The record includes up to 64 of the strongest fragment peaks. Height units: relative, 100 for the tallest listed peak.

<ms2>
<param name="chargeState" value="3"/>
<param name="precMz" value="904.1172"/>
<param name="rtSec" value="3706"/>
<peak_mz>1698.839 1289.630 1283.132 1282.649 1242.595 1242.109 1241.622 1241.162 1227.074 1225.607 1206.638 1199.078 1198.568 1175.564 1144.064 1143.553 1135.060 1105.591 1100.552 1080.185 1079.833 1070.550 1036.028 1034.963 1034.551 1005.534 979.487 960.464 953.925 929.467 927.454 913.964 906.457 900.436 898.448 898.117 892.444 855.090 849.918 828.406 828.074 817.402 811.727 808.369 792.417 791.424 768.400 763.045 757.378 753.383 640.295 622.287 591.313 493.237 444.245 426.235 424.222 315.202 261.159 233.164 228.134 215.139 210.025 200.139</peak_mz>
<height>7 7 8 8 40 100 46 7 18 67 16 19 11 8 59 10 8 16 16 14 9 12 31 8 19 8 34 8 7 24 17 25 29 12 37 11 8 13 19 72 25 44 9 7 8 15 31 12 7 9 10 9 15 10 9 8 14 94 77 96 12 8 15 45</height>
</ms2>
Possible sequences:
- FLYSELMKYNSQTAKDSIFEPAK (99%)
Modified residues: none
Elemental formula: C124H188N28O38S
Backbone bonds with an ion: 17 of 22
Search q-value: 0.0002
Protein: Double-stranded RNA-specific adenosine deaminase (ADAR, P55265)
Organism: Homo sapiens
Measured neutral mass: 2709.330 Da
What each peak is: y2-H2O 200.139, a2 233.164, b2 261.159, y3 315.202, b3 424.222, y4-H2O 426.235, y4 444.245, internal KYNS 493.237, y5 591.313, b5-H2O 622.287, b5 640.295, b6 753.383, y20+++ 763.045, y7 791.424, y21+++ 817.402, y15++ 849.918, y22+++ 855.090, p-H2O+++ 898.117, p-NH3+++ 898.448, y8 906.457, y16++ 913.964, b16++ 960.464, y17++ 979.487, y9 1034.551, y18++ 1036.028, y19++ 1100.552, y10 1105.591, y20-H2O++ 1135.060, y20++ 1144.064, b20++ 1198.568, b20++ 13C 1199.078, y11 1206.638, y21++ 1225.607, b10 1289.630, y15 1698.839

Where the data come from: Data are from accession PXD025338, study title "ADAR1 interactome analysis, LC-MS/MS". The biological material was derived from Homo sapiens. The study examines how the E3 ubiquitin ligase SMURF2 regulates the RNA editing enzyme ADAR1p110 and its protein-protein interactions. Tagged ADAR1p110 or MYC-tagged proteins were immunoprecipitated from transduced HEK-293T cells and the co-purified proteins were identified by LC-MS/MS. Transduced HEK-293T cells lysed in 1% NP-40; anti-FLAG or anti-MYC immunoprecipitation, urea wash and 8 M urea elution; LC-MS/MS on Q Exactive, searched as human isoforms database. Experimental condition: strain: HEK-293T; material: cells. Protease for the digest: trypsin. MS instrument: Q Exactive | fragmentation: HCD.